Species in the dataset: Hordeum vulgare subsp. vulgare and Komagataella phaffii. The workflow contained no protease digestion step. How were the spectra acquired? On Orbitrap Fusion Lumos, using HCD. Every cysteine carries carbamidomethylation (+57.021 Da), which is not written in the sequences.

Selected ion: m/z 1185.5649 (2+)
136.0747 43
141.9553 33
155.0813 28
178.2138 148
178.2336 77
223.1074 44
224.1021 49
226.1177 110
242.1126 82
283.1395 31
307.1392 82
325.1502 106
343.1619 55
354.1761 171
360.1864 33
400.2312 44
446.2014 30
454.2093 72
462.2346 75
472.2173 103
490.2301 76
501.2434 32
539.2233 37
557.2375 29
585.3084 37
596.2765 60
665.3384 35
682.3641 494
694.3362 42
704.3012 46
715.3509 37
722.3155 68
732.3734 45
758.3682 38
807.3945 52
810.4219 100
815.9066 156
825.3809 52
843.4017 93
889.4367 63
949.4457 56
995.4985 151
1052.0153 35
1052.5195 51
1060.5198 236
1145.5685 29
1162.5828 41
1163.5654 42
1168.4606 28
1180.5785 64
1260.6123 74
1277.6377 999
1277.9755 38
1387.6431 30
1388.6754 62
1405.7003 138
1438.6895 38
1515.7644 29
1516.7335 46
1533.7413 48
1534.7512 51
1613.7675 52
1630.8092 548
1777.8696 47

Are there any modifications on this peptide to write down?
No, none to report.

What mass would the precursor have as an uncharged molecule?
Multiplying (m/z − 1.00728) by 2 gives a neutral mass of 2369.115 Da.

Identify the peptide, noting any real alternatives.
SYPGSTFPQQPGQGQQPGQRQP - almost certain

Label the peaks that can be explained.
mz,ion
136.0747,imm. Y
155.0813,internal PG
223.1074,a2
224.1021,internal PGS-H2O
226.1177,y2-H2O
242.1126,internal PGS
283.1395,internal QPG
343.1619,internal PGST
354.1761,internal PQQ
400.2312,y3
490.2301,internal PGSTF
501.2434,internal FPQQ
585.3084,y5
596.2765,internal PGQGQQ
665.3384,y6-NH3
682.3641,y6
722.3155,b7-H2O
807.3945,y15-NH3 2+
810.4219,y7
815.9066,y15 2+
889.4367,y16 2+
995.4985,y9
1052.0153,y20-NH3 2+
1052.5195,y20-NH3 2+ iso1
1060.5198,y20 2+
1163.5654,y11-NH3
1180.5785,y11
1260.6123,y12-NH3
1277.6377,y12
1388.6754,y13-NH3
1405.7003,y13
1516.7335,y14-NH3
1533.7413,y14
1534.7512,y14 iso1
1613.7675,y15-NH3
1630.8092,y15
1777.8696,y16